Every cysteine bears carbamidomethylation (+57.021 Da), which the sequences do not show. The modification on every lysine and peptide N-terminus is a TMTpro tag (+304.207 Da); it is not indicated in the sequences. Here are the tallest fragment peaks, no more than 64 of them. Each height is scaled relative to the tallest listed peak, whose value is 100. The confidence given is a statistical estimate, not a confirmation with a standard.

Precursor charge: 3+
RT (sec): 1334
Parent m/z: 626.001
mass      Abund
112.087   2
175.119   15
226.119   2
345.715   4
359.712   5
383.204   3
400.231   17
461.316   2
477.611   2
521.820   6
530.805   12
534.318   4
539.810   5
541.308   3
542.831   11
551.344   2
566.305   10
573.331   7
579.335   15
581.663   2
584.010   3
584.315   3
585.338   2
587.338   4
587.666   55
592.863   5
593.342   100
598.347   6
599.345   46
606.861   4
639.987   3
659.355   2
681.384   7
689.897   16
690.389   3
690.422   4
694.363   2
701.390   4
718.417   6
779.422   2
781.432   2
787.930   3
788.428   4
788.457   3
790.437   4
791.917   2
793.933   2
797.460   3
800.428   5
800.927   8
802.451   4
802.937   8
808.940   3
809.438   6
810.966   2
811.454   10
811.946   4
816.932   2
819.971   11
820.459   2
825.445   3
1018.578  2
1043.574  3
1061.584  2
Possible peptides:
* RQEPLRQPS[Phospho]PQR: 99%
Modifications: phosphorylation on S9
Molecular formula: C70[13C]7H132N25[15N]2O25P
Monoisotopic mass: 1874.9801 Da
Share of listed intensity explained: 46%
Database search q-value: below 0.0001
Species: Homo sapiens
What each peak is: 593.34 precursor-H3PO4³⁺ | 400.23 y3 | 689.90 b9-H3PO4²⁺ | 175.12 y1 | 530.81 y9-H3PO4²⁺ | 542.83 b6²⁺ | 566.31 y5-H3PO4 | 598.35 b7-NH3²⁺ | 718.42 b3 | 359.71 b3²⁺ | 534.32 b6-NH3²⁺ | 606.86 b7²⁺ | 802.45 b11-H3PO4²⁺ | 690.42 a3 | 701.39 b3-NH3 | 797.46 b4-H2O | 383.20 y3-NH3 | 694.36 y6-H3PO4 | 226.12 int. QP | 659.36 y11-H3PO4²⁺ | 112.09 Imm-R-NH3 | 461.32 b1

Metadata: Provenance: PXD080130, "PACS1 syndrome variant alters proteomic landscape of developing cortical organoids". Source organism: Homo sapiens. For digestion, trypsin was used. The peptide ions were fragmented by HCD; the mass spectrometer was Orbitrap Fusion Lumos.